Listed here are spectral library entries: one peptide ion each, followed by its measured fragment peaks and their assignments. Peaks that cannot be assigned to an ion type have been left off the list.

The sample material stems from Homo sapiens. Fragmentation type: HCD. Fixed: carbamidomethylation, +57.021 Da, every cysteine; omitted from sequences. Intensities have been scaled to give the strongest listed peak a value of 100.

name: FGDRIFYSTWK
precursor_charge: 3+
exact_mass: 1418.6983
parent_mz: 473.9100
ions:
  - [120.081, 100.0, "imm F"]
  - [129.102, 15.3, "y1-H2O"]
  - [130.086, 8.5, "y1-NH3"]
  - [136.075, 15.2, "imm Y"]
  - [147.112, 10.3, "y1"]
  - [159.091, 24.0, "imm W"]
  - [205.097, 1.8, "b2"]
  - [329.154, 2.0, "int GDR"]
  - [333.191, 8.1, "y2"]
  - [434.238, 2.2, "y3"]
  - [476.225, 3.6, "b4"]
  - [521.270, 5.7, "y4"]
  - [550.800, 2.6, "y8^2"]
  - [561.313, 3.3, "a5"]
  - [589.309, 3.9, "b5"]
  - [636.821, 13.2, "y10^2"]
  - [684.335, 3.1, "y5"]
  - [736.378, 3.6, "b6"]
Match confidence: 0.90

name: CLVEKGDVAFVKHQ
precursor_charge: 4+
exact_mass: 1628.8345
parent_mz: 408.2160
ions:
  - [110.071, 42.8, "imm H"]
  - [120.081, 100.0, "imm F"]
  - [130.050, 27.8, "y1-NH3"]
  - [133.043, 27.2, "a1"]
  - [147.076, 27.6, "y1"]
  - [246.126, 74.4, "a2"]
  - [266.161, 7.8, "int KH"]
  - [272.123, 6.9, "int GDV"]
  - [274.121, 22.8, "b2"]
  - [284.135, 52.8, "y2"]
  - [329.686, 9.4, "y5^2"]
  - [373.189, 8.5, "b3"]
  - [412.229, 19.5, "y3"]
  - [500.766, 7.0, "y9^2"]
  - [511.304, 19.6, "y4"]
  - [658.367, 20.6, "y5"]
  - [729.405, 10.3, "y6"]
Match confidence: 0.99

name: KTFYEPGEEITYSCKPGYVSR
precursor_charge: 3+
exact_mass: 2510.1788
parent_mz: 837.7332
ions:
  - [120.081, 8.7, "imm F"]
  - [133.043, 7.9, "imm C(cam)"]
  - [136.075, 31.4, "imm Y"]
  - [175.118, 12.8, "y1"]
  - [212.138, 6.9, "b2-H2O"]
  - [213.123, 6.4, "b2-NH3"]
  - [221.128, 7.3, "int TF-CO"]
  - [230.149, 10.8, "b2"]
  - [248.069, 7.5, "int SC"]
  - [249.123, 9.5, "int TF"]
  - [262.150, 6.2, "y2"]
  - [283.143, 9.3, "int FY-CO"]
  - [284.123, 8.6, "int EPG"]
  - [289.132, 10.4, "int CK"]
  - [293.112, 6.1, "int YE"]
  - [311.138, 6.1, "int FY"]
  - [413.165, 15.7, "int EPGE"]
  - [526.251, 8.5, "int PGEEI"]
  - [527.257, 8.6, "y9^2"]
  - [651.310, 6.5, "b5-H2O"]
  - [659.314, 6.5, "y11^2"]
  - [669.322, 20.5, "b5"]
  - [678.355, 100.0, "y6"]
  - [806.452, 13.1, "y7"]
  - [912.932, 6.5, "y16-H2O^2"]
  - [921.936, 71.2, "y16^2"]
  - [966.477, 14.3, "y8"]
  - [977.451, 9.8, "y17-H2O^2"]
  - [986.460, 8.1, "y17^2"]
  - [1053.512, 30.4, "y9"]
  - [1067.992, 7.7, "y18^2"]
  - [1081.480, 13.4, "b9"]
  - [1141.524, 12.6, "y19^2"]
  - [1192.049, 8.3, "y20^2"]
  - [1194.564, 7.0, "b10"]
  - [1216.575, 18.2, "y10"]
  - [1317.623, 23.4, "y11"]
Match confidence: 0.99

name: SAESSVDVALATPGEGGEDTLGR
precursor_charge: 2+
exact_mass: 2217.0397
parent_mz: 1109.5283
ions:
  - [232.141, 4.0, "y2"]
  - [288.120, 5.4, "b3"]
  - [375.152, 3.9, "b4"]
  - [389.167, 3.8, "int SSVD"]
  - [444.171, 5.4, "b5-H2O"]
  - [446.273, 12.1, "y4"]
  - [543.239, 7.1, "b6-H2O"]
  - [561.300, 3.4, "y5"]
  - [658.266, 6.8, "b7-H2O"]
  - [676.279, 11.6, "b7"]
  - [757.338, 9.6, "b8-H2O"]
  - [775.349, 7.8, "b8"]
  - [804.386, 12.2, "y8"]
  - [828.374, 12.3, "b9-H2O"]
  - [846.386, 12.8, "b9"]
  - [941.458, 5.1, "b10-H2O"]
  - [959.471, 5.6, "b10"]
  - [990.452, 7.4, "y10"]
  - [1012.496, 4.7, "b11-H2O"]
  - [1030.509, 4.4, "b11"]
  - [1087.504, 100.0, "y11"]
  - [1100.523, 3.3, "p-H2O^2"]
  - [1131.554, 3.3, "b12"]
  - [1188.551, 53.3, "y12"]
  - [1241.584, 4.7, "y13-H2O"]
  - [1259.589, 45.7, "y13"]
  - [1372.675, 29.2, "y14"]
  - [1443.712, 30.5, "y15"]
  - [1542.777, 6.3, "y16"]
  - [1657.809, 10.6, "y17"]
Match confidence: 0.99